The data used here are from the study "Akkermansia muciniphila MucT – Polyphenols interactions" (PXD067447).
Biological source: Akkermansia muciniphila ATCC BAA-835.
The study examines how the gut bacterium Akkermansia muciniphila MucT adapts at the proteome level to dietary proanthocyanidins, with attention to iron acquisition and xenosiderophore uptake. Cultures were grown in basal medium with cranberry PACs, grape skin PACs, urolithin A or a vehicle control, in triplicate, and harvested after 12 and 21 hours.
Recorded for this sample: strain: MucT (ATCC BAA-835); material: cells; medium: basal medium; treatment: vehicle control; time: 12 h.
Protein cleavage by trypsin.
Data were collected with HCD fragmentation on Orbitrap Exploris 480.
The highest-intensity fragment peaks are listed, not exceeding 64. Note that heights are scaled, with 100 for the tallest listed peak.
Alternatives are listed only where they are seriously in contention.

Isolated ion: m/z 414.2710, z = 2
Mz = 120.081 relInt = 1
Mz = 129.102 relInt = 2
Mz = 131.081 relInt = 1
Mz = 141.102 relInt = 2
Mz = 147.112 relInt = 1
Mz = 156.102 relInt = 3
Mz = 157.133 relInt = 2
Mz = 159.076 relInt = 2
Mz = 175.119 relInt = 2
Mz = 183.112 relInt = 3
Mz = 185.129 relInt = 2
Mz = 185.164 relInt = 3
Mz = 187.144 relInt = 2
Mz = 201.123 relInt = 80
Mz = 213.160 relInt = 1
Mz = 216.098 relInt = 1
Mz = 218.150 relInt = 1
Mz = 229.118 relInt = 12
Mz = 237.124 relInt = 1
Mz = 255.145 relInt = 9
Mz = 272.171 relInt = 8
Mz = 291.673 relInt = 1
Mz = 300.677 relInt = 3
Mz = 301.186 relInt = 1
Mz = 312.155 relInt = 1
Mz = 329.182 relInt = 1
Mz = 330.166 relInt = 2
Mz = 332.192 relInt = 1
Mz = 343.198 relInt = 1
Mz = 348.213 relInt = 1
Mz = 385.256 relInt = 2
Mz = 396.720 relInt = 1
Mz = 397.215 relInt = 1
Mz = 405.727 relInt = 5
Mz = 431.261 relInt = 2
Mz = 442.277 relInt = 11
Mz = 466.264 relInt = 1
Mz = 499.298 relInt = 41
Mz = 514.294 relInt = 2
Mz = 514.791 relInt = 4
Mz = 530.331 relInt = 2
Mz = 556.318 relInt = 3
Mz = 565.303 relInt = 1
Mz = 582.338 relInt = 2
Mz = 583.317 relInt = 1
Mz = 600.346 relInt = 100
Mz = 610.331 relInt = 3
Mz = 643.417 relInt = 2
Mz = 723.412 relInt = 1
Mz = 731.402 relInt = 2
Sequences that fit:
#1 LALVVQGK, probability 0.90
PTMs: none | Chemical formula: C38H70N10O10 | Calculated mass: 826.5276 Da | Error: -0.2 ppm | Explained intensity: 4% | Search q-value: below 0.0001 | Taxon: Akkermansia muciniphila | Measured neutral mass: 826.527 Da
Annotated peaks:
y6: 643.417
b2: 185.129
y1-H2O: 129.102
y4: 431.261
y5: 530.331
a2: 157.133
y1: 147.112
y3: 332.192
Likely co-fragmented peptide: DITGGLPR/2 at m/z 414.73, with y1 175.119, b2 229.118, y2 272.171, b3 330.166, y3 385.256, y4 442.277, y5 499.298, y6 600.346